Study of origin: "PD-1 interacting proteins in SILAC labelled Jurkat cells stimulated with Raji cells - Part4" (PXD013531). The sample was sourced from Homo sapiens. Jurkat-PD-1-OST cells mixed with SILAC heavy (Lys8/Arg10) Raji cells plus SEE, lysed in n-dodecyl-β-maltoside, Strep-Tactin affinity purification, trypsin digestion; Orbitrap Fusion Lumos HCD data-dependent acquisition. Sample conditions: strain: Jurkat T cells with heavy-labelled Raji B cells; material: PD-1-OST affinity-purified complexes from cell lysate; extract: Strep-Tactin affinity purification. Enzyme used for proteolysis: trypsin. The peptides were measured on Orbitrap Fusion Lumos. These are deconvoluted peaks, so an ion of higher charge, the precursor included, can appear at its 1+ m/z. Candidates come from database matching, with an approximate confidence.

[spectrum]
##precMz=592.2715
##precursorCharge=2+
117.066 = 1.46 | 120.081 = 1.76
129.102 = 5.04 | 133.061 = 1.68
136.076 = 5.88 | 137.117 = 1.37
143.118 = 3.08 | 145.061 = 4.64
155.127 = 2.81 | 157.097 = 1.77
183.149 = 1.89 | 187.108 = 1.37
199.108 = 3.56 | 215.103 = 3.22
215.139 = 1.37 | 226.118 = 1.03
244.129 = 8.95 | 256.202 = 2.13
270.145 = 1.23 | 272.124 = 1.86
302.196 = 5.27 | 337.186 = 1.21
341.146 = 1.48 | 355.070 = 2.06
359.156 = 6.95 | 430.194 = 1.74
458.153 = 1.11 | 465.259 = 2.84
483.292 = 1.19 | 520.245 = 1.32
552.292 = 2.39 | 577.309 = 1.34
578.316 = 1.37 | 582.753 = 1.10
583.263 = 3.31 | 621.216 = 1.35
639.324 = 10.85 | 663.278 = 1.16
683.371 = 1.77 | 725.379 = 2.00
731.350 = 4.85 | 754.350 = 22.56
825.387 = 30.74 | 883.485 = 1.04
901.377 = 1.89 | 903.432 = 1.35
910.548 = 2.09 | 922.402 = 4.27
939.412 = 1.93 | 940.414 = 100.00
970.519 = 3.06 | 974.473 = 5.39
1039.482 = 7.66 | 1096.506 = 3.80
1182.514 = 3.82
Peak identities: 155.127 [y1], 302.196 [y2], 465.259 [y3], 552.292 [y4], 639.324 [y5], 754.350 [y6], 825.387 [y7], 940.414 [y8], 1039.482 [y9], 520.245 [y9^2+], 1096.506 [y10], 145.061 [b2], 244.129 [b3], 359.156 [b4], 430.194 [b5], 137.117 [y1-H2O], 922.402 [y8-H2O], 226.118 [b3-H2O], 341.146 [b4-H2O], 117.066 [a2], 583.263 [precursor-H2O^2+], 129.102 [internal-GV-CO], 157.097 [internal-GV], 187.108 [internal-VD-CO], 215.103 [internal-VD], 272.124 [internal-GVD], 120.081 [imm F], 136.076 [imm Y]
Sequence: SGVDADSSYFK[Label:13C(6)15N(2)] - confident, 99%
Mods: a heavy SILAC label on K11
Formula: C45[13C]6H74N10[15N]2O20
Mass error: +0.0 ppm
Cleavages seen: 10 of 10
From protein: Dehydrogenase/reductase SDR family member 7 (DHRS7, Q9Y394)
Residues: 322-332
Measured neutral mass: 1182.528 Da
Stretches of unproven order: none